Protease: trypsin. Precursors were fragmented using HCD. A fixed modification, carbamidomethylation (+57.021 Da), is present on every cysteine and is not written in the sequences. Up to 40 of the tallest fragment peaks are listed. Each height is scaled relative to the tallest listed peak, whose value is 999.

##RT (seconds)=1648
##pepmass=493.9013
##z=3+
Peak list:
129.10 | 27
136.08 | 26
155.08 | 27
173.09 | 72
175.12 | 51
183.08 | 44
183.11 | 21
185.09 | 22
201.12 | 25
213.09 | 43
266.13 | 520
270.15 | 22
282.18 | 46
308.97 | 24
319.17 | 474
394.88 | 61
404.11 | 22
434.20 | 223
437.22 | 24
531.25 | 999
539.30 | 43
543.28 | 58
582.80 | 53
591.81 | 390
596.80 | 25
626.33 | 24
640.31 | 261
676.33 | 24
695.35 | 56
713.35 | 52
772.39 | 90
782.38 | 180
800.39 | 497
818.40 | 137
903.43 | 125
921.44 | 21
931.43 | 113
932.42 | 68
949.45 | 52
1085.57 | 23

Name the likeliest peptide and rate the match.
EASLRSSSMPDSGR (confidence 0.99)

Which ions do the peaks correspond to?
a2 = 173.09; y1 = 175.12; b2-H2O = 183.08; internal SL-H2O = 183.11; internal PD-CO = 185.09; internal SL = 201.12; internal PD = 213.09; y5^2 = 266.13; b5-H2O^2 = 270.15; y3 = 319.17; y4 = 434.20; y5 = 531.25; b5-H2O = 539.30; y11^2 = 596.80; b6-H2O = 626.33; y12^2 = 640.31; b7-H2O = 713.35; b8-H2O = 800.39; b8 = 818.40; a9 = 921.44; b9-H2O = 931.43; b9-NH3 = 932.42; b9 = 949.45

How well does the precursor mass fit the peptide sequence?
The calculated value is m/z 493.9001, and the resulting error is +2.5 ppm.